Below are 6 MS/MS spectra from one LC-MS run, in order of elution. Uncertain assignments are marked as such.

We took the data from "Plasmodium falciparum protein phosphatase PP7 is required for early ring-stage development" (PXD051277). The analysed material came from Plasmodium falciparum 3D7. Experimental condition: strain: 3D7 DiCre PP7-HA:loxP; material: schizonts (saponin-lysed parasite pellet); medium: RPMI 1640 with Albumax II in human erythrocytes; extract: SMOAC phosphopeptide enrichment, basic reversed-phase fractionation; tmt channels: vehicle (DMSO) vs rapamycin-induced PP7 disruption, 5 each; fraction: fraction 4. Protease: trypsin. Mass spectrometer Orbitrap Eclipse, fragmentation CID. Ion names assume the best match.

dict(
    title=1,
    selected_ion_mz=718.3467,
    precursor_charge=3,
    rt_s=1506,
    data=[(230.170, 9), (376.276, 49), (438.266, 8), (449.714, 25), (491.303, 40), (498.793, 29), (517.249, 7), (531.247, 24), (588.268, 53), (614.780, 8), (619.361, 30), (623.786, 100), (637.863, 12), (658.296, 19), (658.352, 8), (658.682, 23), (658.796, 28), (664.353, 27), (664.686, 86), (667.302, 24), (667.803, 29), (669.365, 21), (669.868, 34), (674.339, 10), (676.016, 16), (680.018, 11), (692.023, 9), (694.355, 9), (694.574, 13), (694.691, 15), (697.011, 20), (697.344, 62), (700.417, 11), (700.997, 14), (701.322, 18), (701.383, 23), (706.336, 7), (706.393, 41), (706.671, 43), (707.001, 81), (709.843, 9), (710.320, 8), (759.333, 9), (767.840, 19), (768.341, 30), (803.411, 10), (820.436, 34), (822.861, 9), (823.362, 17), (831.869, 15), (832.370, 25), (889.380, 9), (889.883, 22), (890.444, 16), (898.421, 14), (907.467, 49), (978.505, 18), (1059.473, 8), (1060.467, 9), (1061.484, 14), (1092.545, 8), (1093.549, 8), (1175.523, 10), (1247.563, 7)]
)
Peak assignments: 230.170 -> whole tag | 376.276 -> y1 | 438.266 -> b2 | 449.714 -> b7^2 | 491.303 -> y2 | 531.247 -> b8^2 | 588.268 -> b9^2 | 614.780 -> b10-18^2 | 619.361 -> y3 | 623.786 -> b10^2 | 658.296 -> b11-18^2 | 658.796 -> b11-18^2 M+1 | 667.302 -> b11^2 | 667.803 -> b11^2 M+1 | 706.393 -> y4 | 759.333 -> b13-17^2 | 767.840 -> b13^2 | 768.341 -> b13^2 M+1 | 803.411 -> y5-17 | 820.436 -> y5 | 822.861 -> b14-18^2 | 823.362 -> b14-17^2 | 831.869 -> b14^2 | 832.370 -> b14^2 M+1 | 889.380 -> b15^2 | 890.444 -> y6-17 | 898.421 -> b7 | 907.467 -> y6 | 978.505 -> y7 | 1061.484 -> b8 | 1092.545 -> y8 | 1093.549 -> y8 M+1 | 1175.523 -> b9
ID: [+229.1629]-AHGSSNDYNASNSQDK[+229.1629] (prob. 0.99)
Modified residues: a TMT 6/10/11-plex tag on the N-terminus and a TMT 6/10/11-plex tag on K16
Error: -0.2 ppm
Matched intensity: 54%
Protein match: Rhoptry neck protein 2 (PF3D7_1452000, Q8IKV6)
Stretches of unproven order: A1-H2, G3-D7

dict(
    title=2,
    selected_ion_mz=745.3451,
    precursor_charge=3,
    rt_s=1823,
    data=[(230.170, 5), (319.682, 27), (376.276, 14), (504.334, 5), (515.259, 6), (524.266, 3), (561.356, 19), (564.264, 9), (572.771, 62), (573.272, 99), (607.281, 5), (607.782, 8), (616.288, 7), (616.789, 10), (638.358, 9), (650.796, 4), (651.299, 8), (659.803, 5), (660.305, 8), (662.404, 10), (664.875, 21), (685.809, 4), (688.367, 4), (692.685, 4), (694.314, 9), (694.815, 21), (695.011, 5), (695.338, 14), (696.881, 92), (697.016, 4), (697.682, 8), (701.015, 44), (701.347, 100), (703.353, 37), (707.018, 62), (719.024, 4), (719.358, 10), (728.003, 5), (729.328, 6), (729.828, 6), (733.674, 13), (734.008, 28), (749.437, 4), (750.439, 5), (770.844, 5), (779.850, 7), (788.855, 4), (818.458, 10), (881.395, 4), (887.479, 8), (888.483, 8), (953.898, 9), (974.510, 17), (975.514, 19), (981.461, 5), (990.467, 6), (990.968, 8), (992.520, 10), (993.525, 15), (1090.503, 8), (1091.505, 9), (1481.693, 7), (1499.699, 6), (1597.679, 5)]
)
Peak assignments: 230.170 -> whole tag | 319.682 -> b3^2 | 376.276 -> y1 | 504.334 -> y2 | 515.259 -> b6^2 | 561.356 -> y3 | 572.771 -> b7^2 | 607.281 -> b8-18^2 | 616.288 -> b8^2 | 616.789 -> b8^2 M+1 | 638.358 -> b3 | 650.796 -> b9-18^2 | 659.803 -> b9^2 | 660.305 -> b9^2 M+1 | 662.404 -> y4 | 694.314 -> b10-98^2 | 749.437 -> y5 | 818.458 -> y6-98 | 992.520 -> y8-98 | 1090.503 -> y8 | 1091.505 -> y8 M+1
ID: [+229.1629]-RHDNYNDSSS[+79.9663]STGQK[+229.1629] (prob. 0.65); else [+229.1629]-RHDNYNDSS[+79.9663]SSTGQK[+229.1629] (prob. 0.20); else [+229.1629]-RHDNYNDS[+79.9663]SSSTGQK[+229.1629] (prob. 0.10)
Protein match: Sphingomyelin phosphodiesterase (PF3D7_1238600, Q8I537)

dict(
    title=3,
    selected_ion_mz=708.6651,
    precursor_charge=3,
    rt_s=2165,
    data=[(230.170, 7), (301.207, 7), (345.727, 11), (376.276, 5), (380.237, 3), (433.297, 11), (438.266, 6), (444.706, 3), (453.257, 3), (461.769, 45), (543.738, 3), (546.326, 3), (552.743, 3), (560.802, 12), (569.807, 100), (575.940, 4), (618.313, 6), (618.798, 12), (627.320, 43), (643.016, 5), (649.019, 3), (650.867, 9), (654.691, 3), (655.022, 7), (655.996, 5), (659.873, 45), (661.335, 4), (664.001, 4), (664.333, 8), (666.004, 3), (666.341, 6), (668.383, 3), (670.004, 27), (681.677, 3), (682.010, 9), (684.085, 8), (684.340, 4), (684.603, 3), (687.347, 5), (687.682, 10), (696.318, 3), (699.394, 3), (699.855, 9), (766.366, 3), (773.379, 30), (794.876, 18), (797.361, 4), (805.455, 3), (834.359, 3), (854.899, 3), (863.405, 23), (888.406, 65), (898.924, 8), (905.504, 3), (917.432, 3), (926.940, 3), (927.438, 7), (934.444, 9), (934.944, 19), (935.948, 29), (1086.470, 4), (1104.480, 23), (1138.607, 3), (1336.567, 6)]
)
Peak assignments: 230.170 -> whole tag | 301.207 -> b1 | 345.727 -> y4^2 | 376.276 -> y1 | 380.237 -> y5-98^2 | 433.297 -> y2 | 438.266 -> b2 | 444.706 -> b6^2 | 461.769 -> y6-98^2 | 543.738 -> b8-18^2 | 552.743 -> b8^2 | 569.807 -> y8-98^2 | 618.798 -> y8^2 | 627.320 -> y9-98^2 | 766.366 -> y11-98^2 | 773.379 -> b5 | 794.876 -> y12-98^2 | 797.361 -> b12-98^2 | 863.405 -> y13-98^2 | 888.406 -> b6 | 1086.470 -> b8-18 | 1104.480 -> b8 | 1138.607 -> y8-98 | 1336.567 -> b10-98
ID: [+229.1629]-AHGYDDSEYS[+79.9663]TRGK[+229.1629] (prob. 0.95)
Modified residues: a TMT 6/10/11-plex tag on the N-terminus, phosphorylation on S10 and a TMT 6/10/11-plex tag on K14
Error: +0.4 ppm
Matched intensity: 59%
Protein match: AP2 domain transcription factor AP2-O5, putative (PF3D7_1449500, Q8IKY0)
Stretches of unproven order: G3-D5, S7-E8, Y9-S10, T11-R12

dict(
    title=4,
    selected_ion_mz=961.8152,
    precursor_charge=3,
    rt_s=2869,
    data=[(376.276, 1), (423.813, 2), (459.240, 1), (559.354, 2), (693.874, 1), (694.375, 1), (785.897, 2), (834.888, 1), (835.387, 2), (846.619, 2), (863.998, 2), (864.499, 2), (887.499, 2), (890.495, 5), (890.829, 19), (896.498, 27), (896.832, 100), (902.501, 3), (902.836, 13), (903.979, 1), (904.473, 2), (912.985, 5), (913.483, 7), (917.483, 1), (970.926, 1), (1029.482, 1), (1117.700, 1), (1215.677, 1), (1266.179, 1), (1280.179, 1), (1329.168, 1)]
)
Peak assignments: 376.276 -> y1 | 423.813 -> y3^2 | 559.354 -> y6-98^2 | 693.874 -> b8^2 | 694.375 -> b8^2 M+1 | 785.897 -> b10-98^2 | 834.888 -> b10^2 | 835.387 -> b10^2 M+1 | 846.619 -> y3 | 1029.482 -> b7 | 1117.700 -> y6-98 | 1215.677 -> y6
ID: [+229.1629]-NQNENAEK[+229.1629]S[+79.9663]DSS[+79.9663]DLK[+229.1629]K[+229.1629] (prob. 0.50); else [+229.1629]-NQNENAEK[+229.1629]S[+79.9663]DS[+79.9663]SDLK[+229.1629]K[+229.1629] (prob. 0.40)
Protein match: H/ACA ribonucleoprotein complex subunit 4, putative (PF3D7_1417500, Q8ILS0)

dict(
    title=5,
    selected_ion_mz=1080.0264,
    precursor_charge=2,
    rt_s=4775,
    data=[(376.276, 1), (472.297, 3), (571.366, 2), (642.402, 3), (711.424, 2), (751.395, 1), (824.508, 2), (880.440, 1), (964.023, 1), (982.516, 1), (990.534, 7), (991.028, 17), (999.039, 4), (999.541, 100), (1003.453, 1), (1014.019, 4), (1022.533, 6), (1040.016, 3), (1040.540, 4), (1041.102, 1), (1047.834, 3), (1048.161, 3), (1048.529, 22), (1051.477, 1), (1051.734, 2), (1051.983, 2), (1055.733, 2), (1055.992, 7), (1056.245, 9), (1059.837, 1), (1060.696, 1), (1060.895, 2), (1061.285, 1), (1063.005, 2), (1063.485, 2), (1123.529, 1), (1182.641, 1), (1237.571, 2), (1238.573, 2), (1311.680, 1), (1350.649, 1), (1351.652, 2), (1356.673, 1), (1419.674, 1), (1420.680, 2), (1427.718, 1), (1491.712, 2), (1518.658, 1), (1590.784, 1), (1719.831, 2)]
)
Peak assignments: 376.276 -> y1 | 472.297 -> b2 | 571.366 -> b3 | 642.402 -> b4 | 711.424 -> b5-98 | 751.395 -> y4 | 824.508 -> b6-98 | 880.440 -> y5 | 1123.529 -> y7 | 1237.571 -> y8 | 1238.573 -> y8 M+1 | 1350.649 -> y9 | 1351.652 -> y9 M+1 | 1419.674 -> y10-98
ID: [+229.1629]-IEVAS[+79.9663]LNNEENM[+15.9949]NK[+229.1629] (prob. 0.90)
Modified residues: a TMT 6/10/11-plex tag on the N-terminus, phosphorylation on S5, oxidation on M12 and a TMT 6/10/11-plex tag on K14
Error: -0.0 ppm
Matched intensity: 10%
Protein match: Eukaryotic translation initiation factor 2-alpha kinase PK4 (PK4, C6KTB8)
Stretches of unproven order: I1-E2, N8-E9, N11-N13

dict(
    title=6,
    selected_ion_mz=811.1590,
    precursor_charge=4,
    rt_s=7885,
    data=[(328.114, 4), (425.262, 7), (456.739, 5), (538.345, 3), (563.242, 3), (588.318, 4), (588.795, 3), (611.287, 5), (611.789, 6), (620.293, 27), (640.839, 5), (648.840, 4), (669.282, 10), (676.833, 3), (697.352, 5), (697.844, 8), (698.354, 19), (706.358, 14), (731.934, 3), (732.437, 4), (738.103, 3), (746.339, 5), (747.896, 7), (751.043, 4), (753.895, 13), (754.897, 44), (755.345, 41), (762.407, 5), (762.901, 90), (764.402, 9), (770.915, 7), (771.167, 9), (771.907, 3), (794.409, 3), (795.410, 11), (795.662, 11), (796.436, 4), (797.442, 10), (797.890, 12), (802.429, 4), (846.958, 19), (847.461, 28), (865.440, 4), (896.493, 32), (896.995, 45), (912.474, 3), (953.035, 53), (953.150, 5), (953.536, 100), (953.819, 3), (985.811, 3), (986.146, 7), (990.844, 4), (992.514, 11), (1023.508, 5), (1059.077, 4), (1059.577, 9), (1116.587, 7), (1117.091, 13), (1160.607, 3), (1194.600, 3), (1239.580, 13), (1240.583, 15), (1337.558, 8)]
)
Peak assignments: 328.114 -> internal-PDD | 425.262 -> y3 | 456.739 -> y8-98^2 | 538.345 -> y4 | 563.242 -> y9^2 | 588.318 -> internal-K[+229.1629]DD | 620.293 -> y11-98^2 | 669.282 -> y11^2 | 676.833 -> y12-98^2 | 731.934 -> b8^2 | 732.437 -> b8^2 M+1 | 764.402 -> b4 | 846.958 -> b10^2 | 847.461 -> b10^2 M+1 | 896.493 -> b11^2 | 896.995 -> b11^2 M+1 | 912.474 -> y8-98 | 953.035 -> b12^2 | 953.536 -> b12^2 M+1 | 992.514 -> b6 | 1059.077 -> b14^2 | 1059.577 -> b14^2 M+1 | 1116.587 -> b15^2 | 1117.091 -> b15^2 M+1 | 1239.580 -> y11-98 | 1240.583 -> y11-98 M+1 | 1337.558 -> y11
ID: [+229.1629]-YLEELDIK[+229.1629]DDVLPDDSAS[+79.9663]M[+15.9949]IHIR (prob. 0.55); else [+229.1629]-YLEELDIK[+229.1629]DDVLPDDS[+79.9663]ASM[+15.9949]IHIR (prob. 0.35)
Protein match: Uncharacterized protein (PF3D7_1435600, Q8ILA8)